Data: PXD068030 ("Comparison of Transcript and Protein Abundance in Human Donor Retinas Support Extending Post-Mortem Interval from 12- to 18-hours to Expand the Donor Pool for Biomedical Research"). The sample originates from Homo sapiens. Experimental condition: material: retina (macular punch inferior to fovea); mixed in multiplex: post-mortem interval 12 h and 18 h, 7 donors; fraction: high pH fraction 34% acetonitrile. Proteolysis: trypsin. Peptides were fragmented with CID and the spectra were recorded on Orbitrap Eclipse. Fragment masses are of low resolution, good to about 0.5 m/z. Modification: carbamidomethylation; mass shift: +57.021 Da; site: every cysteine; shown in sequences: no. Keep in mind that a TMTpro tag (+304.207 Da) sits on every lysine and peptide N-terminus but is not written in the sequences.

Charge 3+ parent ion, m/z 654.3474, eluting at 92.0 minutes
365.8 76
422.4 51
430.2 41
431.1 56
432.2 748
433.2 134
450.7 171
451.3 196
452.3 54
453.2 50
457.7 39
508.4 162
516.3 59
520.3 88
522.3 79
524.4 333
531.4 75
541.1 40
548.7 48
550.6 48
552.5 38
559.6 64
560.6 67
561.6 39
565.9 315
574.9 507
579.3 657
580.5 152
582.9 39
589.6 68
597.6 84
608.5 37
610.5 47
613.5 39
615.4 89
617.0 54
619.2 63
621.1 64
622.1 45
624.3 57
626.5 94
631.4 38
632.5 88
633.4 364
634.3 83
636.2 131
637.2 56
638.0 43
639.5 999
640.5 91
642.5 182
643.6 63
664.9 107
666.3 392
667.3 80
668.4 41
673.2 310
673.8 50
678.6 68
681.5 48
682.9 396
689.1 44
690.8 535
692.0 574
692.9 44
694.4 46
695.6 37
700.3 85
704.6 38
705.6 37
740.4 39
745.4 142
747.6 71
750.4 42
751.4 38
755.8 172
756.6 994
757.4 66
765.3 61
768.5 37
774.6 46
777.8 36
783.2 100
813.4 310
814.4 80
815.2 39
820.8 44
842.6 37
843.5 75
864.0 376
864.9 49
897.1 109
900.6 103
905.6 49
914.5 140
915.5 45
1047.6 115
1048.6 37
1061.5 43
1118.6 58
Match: GASLPLGFTFSFPCR 99%
Molecular formula: C85[13C]7H138N20[15N]2O23S
Mass error: +0.1 ppm
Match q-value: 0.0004
Species: Homo sapiens
Annotated peaks: 432.2 [y3] | 433.2 [y3 13C] | 450.7 [b7++] | 457.7 [y7++] | 520.3 [b3] | 524.4 [b8++] | 565.9 [b9-H2O++] | 574.9 [b9++] | 579.3 [y4] | 580.5 [y4 13C] | 615.4 [b4-H2O] | 633.4 [b4] | 634.3 [b4 13C] | 639.5 [b10-H2O++] | 664.9 [y11++] | 666.3 [y5] | 667.3 [y5 13C] | 682.9 [b11-H2O++] | 692.0 [b11++] | 813.4 [y6] | 814.4 [y6 13C] | 843.5 [b6] | 900.6 [b7] | 914.5 [y7] | 915.5 [y7 13C] | 1047.6 [b8] | 1048.6 [b8 13C] | 1061.5 [y8] | 1118.6 [y9]